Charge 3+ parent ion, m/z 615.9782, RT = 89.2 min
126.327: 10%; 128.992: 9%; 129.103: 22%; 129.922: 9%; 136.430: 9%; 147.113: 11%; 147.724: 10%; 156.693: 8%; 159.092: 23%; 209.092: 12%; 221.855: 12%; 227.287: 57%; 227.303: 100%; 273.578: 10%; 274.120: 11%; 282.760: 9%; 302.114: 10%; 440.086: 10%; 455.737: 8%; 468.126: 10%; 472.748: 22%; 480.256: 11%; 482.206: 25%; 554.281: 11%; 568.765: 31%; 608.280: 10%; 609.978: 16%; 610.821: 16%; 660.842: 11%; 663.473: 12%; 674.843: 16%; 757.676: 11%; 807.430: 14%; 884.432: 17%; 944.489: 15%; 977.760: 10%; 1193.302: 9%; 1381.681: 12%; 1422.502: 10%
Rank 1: QPDWVIYHDLVMTTK
Chance of being right: 0.90
PTMs: none; Formula: C85H128N20O24S; Monoisotopic mass: 1844.9131 Da; Intensity explained: 37%; Bonds covered: 5 of 14; Observed mass: 1844.913 Da; Stretches of unproven order: Q1-V5, D9-T14
Ions assigned:
147.113  y1
807.430  y7
944.489  y8
472.748  y8++
554.281  y9++
610.821  y10++
129.103  y1-H2O
209.092  b2-NH3
608.280  b5-H2O
884.432  b7-H2O
568.765  b9-H2O++
674.843  b11-H2O++
609.978  parent-H2O+++
159.092  immonium W

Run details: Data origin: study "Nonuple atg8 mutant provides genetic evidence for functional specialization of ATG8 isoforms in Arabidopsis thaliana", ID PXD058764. Species of origin: Arabidopsis thaliana. Experimental condition: strain: Col-0; material: seedlings, 7-day-old; extract: streptavidin pull-down of biotinylated proteins, on-bead trypsin digest. Digestion protease: trypsin. The peptide ions were fragmented by HCD; the mass spectrometer was Orbitrap Exploris 480.